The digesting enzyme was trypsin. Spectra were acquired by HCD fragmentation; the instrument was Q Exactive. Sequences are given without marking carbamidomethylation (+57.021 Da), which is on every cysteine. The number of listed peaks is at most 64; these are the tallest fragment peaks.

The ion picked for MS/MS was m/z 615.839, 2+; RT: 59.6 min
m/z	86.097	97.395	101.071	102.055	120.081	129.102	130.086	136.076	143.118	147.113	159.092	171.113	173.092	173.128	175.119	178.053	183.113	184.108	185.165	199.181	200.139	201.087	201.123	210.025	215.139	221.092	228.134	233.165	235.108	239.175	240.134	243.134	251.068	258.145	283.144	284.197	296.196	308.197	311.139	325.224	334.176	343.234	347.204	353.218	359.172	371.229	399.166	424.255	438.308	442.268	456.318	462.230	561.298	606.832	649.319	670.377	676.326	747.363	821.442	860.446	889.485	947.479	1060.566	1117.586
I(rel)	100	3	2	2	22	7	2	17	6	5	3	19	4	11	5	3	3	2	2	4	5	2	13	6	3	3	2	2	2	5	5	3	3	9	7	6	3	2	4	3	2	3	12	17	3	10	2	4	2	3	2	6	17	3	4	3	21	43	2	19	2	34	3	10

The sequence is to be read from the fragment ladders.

The precursor ion at m/z 615.839 carries charge 2+, so its neutral mass is 1229.663 Da.

In the y series, reading runs from the C-terminus and begins at water plus a proton (19.018):
y1 175.119: +156.101 = R
y3 347.204: +172.085 = perhaps A + T (order unknown)
y4 462.230: +115.026 = D
y5 561.298: +99.068 = V
y6 676.326: +115.028 = D
y7 747.363: +71.037 = A
y8 860.446: +113.083 = L/I
y9 947.479: +87.033 = S
y10 1060.566: +113.087 = L/I
y11 1117.586: +57.020 = G
From the end of the y ladder to the whole peptide (MH+): 113.08 = L/I

b series, read from the N-terminus, starting from a proton (1.007):
b2 171.113: +170.106 = perhaps A + V, or G + L/I (order unknown)
b3 284.197: +113.084 = L/I
b4 371.229: +87.032 = S
b 670.377: +299.148 = perhaps L/I + W (order unknown)

Putting the steps together: LGLSLADVD[gap 172.085]R. This is not a full sequence. Each L may be isoleucine.

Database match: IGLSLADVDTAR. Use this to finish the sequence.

172.085: TA, 172.085 by calculation
The whole peptide comes to 1229.662 Da, against 1229.663 measured.

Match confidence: 0.99
Fragment ions:
mz,ion
86.097,imm L/I
143.118,a(2)
171.113,b(2)
173.092,int. TA
173.128,int. LS-28
175.119,y(1)
183.113,int. LS-18
201.123,int. LS
240.134,int. GLS-18
258.145,int. GLS
284.197,b(3)
343.234,a(4)
347.204,y(3)
353.218,b(4)-18
371.229,b(4)
462.230,y(4)
561.298,y(5)
606.832,precursor-18^2
670.377,b(7)
676.326,y(6)
747.363,y(7)
860.446,y(8)
947.479,y(9)
1060.566,y(10)
1117.586,y(11)